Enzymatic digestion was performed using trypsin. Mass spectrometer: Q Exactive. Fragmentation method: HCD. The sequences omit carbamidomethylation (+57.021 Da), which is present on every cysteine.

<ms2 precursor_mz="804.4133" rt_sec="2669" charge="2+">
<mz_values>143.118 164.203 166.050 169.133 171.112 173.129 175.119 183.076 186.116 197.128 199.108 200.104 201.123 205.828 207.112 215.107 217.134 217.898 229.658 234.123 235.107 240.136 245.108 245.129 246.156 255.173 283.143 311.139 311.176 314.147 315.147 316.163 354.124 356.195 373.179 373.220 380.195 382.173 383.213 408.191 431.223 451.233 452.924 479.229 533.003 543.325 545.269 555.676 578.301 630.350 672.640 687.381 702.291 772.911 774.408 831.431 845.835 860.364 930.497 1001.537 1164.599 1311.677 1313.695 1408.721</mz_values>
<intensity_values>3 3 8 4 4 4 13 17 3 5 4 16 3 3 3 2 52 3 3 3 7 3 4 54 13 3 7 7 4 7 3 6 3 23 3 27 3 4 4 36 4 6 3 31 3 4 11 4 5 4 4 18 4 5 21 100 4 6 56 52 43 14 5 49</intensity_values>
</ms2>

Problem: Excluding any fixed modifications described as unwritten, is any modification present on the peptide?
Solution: Negative.

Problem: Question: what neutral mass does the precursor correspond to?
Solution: Result 1606.812 Da; calc: (m/z − 1.00728) × 2.

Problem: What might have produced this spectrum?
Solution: {"AQPFYAVGSGSGIPTR": "very strong"}

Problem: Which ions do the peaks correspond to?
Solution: 143.12 [internal AV-CO]; 171.11 [internal AV]; 175.12 [y1+]; 183.08 [b2-NH3+]; 199.11 [internal PT]; 200.10 [b2+]; 207.11 [internal YA-CO]; 217.13 [internal PF-CO]; 235.11 [internal YA]; 245.13 [internal PF]; 283.14 [internal FY-CO]; 311.14 [internal FY]; 356.20 [y3-NH3+]; 373.22 [y3+]; 382.17 [internal FYA]; 408.19 [internal PFY]; 479.23 [internal PFYA]; 543.33 [y5+]; 578.30 [internal PFYAV]; 630.35 [y6+]; 687.38 [y7+]; 774.41 [y8+]; 831.43 [y9+]; 930.50 [y10+]; 1001.54 [y11+]; 1164.60 [y12+]; 1311.68 [y13+]; 1408.72 [y14+]

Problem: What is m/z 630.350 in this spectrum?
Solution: The peak at m/z 630.350 is assigned to y6+, which represents the last 6 residues (SGIPTR), charge 1+.